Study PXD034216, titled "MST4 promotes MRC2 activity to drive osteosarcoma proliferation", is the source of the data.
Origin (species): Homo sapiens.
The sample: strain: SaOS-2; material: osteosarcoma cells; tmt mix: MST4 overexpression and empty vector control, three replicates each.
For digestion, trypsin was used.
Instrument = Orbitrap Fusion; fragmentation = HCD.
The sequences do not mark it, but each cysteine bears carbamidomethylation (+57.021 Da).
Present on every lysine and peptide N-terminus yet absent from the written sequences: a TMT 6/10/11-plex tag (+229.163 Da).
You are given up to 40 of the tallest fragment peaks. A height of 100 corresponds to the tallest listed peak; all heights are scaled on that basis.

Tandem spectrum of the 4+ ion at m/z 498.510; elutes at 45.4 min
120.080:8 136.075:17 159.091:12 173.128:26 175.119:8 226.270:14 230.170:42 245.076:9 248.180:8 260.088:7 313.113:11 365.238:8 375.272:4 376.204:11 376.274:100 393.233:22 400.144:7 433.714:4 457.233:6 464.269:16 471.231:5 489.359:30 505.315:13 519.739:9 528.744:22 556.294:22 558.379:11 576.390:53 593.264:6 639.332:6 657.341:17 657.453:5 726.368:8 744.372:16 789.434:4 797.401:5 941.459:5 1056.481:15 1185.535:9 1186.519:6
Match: not identified
Precursor neutral mass: 1990.011 Da